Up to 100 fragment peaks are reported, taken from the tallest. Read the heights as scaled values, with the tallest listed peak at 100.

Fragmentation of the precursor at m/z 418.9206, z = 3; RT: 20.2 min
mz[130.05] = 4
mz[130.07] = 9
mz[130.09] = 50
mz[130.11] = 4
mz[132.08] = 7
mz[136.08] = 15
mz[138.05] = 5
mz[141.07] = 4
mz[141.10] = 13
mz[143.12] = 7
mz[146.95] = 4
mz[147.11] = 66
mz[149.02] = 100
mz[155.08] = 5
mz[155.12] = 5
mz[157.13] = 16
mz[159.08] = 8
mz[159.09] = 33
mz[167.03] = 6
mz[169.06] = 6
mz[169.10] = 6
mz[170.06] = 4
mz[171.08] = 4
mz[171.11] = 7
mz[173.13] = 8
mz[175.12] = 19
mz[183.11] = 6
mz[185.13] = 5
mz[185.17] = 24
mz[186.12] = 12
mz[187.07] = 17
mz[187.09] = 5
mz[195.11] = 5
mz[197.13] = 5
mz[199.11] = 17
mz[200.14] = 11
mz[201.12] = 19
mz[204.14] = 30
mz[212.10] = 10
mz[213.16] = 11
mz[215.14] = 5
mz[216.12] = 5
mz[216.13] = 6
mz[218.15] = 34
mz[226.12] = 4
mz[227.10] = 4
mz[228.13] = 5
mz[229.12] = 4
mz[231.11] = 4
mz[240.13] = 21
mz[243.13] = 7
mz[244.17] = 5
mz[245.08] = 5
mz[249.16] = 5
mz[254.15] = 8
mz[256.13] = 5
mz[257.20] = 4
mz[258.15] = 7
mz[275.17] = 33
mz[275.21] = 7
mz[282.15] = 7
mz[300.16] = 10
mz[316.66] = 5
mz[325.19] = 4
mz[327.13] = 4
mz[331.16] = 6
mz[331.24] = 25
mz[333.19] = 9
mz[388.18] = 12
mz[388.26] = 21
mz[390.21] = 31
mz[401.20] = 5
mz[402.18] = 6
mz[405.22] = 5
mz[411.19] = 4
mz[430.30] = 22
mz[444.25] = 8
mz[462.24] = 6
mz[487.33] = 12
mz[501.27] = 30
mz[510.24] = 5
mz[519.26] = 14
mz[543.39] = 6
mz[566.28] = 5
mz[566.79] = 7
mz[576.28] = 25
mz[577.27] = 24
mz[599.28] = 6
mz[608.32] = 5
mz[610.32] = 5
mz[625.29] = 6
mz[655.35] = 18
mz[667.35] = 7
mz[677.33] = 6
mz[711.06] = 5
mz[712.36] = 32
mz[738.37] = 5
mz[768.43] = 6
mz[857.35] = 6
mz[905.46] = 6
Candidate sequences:
1. (cam)-LSKDPNIVIAK 0.65
Measured neutral mass: 1253.740 Da
Explained peaks: y1+ 147.11, y2+ 218.15, y3+ 331.24, y4+ 430.30, y5+ 543.39, b1+ 171.11, b2+ 258.15, b4+ 501.27, b6+ 712.36, y1-NH3+ 130.09, y2-H2O+ 200.14, y2-NH3+ 201.12, b2-H2O+ 240.13, a1+ 143.12, int(PNI) 325.19, int(DPN) 327.13, int(SKD) 331.16

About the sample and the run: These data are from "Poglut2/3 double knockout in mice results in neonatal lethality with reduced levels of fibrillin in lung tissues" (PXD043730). Origin (species): Mus musculus. Proteolytic enzyme: trypsin. Spectra from Q Exactive, fragmentation method HCD.